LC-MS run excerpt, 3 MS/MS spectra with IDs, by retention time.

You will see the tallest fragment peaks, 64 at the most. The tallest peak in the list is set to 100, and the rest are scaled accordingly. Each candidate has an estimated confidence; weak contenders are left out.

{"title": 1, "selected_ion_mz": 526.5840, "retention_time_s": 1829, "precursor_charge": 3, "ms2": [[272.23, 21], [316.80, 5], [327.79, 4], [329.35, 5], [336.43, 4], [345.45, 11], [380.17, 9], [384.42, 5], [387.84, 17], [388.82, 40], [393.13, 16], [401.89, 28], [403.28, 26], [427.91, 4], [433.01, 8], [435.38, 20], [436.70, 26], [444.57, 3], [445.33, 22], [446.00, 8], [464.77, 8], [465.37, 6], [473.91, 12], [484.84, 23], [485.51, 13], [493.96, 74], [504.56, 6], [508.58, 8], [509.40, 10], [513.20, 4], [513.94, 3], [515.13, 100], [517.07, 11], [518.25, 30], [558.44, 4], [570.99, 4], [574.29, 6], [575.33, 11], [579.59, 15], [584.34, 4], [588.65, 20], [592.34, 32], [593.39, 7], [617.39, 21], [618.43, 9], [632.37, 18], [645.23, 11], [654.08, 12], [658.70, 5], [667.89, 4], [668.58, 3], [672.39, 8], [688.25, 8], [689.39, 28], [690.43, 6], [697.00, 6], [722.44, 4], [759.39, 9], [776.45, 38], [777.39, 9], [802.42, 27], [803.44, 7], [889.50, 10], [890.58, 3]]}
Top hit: GKYNEPLSGNDMPR 0.99
Monoisotopic mass: 1576.7304 Da
Error: -0.1 ppm
Observed mass: 1576.730 Da
Order not fixed by the main ion series: G1-K2, Y3-N4, P6-L7, S8-G9, P13-R14
What each peak is: 272.23 (y2); 316.80 (y5(2+)); 345.45 (b6(2+) or y6(2+)); 388.82 (y7(2+)); 401.89 (b7(2+)); 403.28 (y3); 464.77 (b9-18(2+)); 473.91 (b9(2+)); 484.84 (y9-18(2+)); 493.96 (y9(2+)); 518.25 (y4); 558.44 (y10(2+)); 574.29 (b5-18); 575.33 (b5-17); 588.65 (b11(2+)); 592.34 (b5); 593.39 (b5 isotope); 632.37 (y5); 654.08 (b12(2+)); 689.39 (y6 or b6); 697.00 (y12(2+)); 759.39 (y7-17); 776.45 (y7); 777.39 (y7 isotope); 802.42 (b7); 803.44 (b7 isotope); 889.50 (y8 or b8)

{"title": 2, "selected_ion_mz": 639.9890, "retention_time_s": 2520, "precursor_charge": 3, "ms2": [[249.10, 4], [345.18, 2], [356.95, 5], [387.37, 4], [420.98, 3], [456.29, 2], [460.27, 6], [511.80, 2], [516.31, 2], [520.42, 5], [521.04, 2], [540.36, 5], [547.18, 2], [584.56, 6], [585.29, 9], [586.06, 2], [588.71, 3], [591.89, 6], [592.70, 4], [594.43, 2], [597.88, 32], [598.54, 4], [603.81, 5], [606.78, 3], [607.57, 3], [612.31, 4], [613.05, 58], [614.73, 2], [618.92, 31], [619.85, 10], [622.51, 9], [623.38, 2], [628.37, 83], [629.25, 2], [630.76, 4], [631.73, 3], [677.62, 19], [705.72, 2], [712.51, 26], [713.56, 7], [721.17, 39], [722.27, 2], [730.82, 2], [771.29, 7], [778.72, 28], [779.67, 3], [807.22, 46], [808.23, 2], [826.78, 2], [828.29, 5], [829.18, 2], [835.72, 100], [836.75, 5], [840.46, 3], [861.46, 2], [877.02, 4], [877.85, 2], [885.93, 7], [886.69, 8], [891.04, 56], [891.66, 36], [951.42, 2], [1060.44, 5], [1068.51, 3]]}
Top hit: M[+15.9949]TGGN[+0.9840]SWQQAKPVEIVR 0.85; alternatively M[+15.9949]TGGNSWQ[+0.9840]QAKPVEIVR 0.05; alternatively M[+15.9949]TGGNSWQQ[+0.9840]AKPVEIVR 0.05
Localization is not certain.
Monoisotopic mass: 1916.9414 Da
Error: +1.9 ppm
Observed mass: 1916.945 Da
Order not fixed by the main ion series: Q9-A10, P12-V13, I15-R17
What each peak is, assuming the first: 249.10 (b2); 345.18 (b4-18); 387.37 (y3); 516.31 (y4); 520.42 (y9(2+)); 547.18 (b6-18); 584.56 (y10(2+)); 603.81 (b11(2+)); 677.62 (y11(2+)); 712.51 (y6); 713.56 (y6 isotope); 721.17 (y12(2+)); 778.72 (y13(2+)); 807.22 (y14(2+)); 835.72 (y15(2+)); 840.46 (y7); 885.93 (y16(2+)); 1060.44 (b10-18)

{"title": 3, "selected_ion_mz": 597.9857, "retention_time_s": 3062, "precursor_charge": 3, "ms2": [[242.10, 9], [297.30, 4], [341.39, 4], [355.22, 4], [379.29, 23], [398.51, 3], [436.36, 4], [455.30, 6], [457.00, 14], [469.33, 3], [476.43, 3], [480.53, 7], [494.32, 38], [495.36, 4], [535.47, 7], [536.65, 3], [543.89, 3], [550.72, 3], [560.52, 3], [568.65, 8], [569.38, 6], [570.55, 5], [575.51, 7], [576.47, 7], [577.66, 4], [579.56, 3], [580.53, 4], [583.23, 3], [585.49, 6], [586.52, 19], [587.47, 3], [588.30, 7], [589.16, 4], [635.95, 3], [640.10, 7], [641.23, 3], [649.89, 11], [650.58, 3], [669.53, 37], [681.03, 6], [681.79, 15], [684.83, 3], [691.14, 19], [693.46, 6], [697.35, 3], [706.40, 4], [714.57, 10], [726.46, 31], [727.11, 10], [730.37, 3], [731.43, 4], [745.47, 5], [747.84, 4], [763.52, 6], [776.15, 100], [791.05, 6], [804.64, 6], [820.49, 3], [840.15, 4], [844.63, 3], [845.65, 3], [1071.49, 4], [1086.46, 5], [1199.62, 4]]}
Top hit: IQVNPEKYGGIVN[+0.9840]GFR 0.99
Monoisotopic mass: 1790.9315 Da
Error: +2.1 ppm
Observed mass: 1790.935 Da
Order not fixed by the main ion series: P5-Y8, G14-R16
What each peak is: 242.10 (b2); 379.29 (y3); 455.30 (b4); 494.32 (y4); 495.36 (y4 isotope); 543.89 (b10(2+)); 649.89 (b12(2+)); 669.53 (y12(2+)); 706.40 (y6); 726.46 (y13(2+)); 745.47 (y7-18); 763.52 (y7); 776.15 (y14(2+)); 820.49 (y8); 840.15 (y15(2+)); 1199.62 (b11)

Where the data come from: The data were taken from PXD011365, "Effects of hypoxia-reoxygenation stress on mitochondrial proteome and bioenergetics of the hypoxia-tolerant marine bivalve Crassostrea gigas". Sample origin: Magallana gigas. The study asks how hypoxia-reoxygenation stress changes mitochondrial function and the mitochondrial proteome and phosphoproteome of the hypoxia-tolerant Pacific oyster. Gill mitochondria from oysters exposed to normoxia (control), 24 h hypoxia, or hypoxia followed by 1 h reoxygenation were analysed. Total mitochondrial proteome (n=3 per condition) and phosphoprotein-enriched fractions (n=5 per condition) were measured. Conditions of this sample: material: gill mitochondria. Enzyme: trypsin. How were the ions fragmented? By CID. Fragment masses are of low resolution, good to about 0.5 m/z.